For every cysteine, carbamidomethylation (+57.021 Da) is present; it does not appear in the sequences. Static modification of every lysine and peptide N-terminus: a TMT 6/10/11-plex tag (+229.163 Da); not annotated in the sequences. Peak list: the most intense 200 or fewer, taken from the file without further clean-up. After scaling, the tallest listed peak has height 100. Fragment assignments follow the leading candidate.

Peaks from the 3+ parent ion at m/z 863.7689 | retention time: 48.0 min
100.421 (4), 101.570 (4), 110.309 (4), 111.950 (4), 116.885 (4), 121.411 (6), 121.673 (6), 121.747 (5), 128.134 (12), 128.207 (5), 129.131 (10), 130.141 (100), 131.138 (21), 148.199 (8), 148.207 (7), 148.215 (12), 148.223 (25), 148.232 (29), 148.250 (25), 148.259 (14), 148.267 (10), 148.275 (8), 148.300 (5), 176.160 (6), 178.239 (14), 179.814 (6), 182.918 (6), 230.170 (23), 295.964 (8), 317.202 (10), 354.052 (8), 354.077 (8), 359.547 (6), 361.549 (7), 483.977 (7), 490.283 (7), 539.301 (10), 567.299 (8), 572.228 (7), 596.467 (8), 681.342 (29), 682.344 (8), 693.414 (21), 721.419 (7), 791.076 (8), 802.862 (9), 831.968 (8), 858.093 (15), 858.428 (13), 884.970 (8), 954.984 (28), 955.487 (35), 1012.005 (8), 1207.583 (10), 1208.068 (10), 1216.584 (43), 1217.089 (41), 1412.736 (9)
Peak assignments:
693.414: y4
1412.736: y9
954.984: y14^2
1012.005: y15^2 +N
317.202: b1 +S
567.299: b3 +SY
681.342: b4 +N
539.301: a3
858.093: p-NH3^3
230.170: tag ion
128.134: tag reporter
129.131: tag reporter
130.141: tag reporter
131.138: tag reporter
682.344: b4 13C
858.428: p-NH3^3 13C
955.487: y14^2 13C
Putative IDs:
- SSYNPGENVQFQCRPGYK: probable
Mods: only the fixed ones; Monoisotopic mass: 2588.2848 Da; Error: +0.0 ppm; Intensity explained: 46%; Backbone bonds with an ion: 5 of 17; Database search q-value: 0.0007; From protein: Sushi domain-containing protein (LOC102899273, A0ABI7W8L8); Protein positions: 57-74; Taxon: Felis catus; Residues whose order the peaks leave open: S2-Y3, P5-V9, Q10-R14, P15-K18

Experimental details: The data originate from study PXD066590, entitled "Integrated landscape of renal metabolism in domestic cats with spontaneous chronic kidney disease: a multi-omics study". The material is from Felis catus. The sample: material: kidney medulla. Proteins were subjected to digestion with trypsin. Which instrument? Orbitrap Fusion Lumos.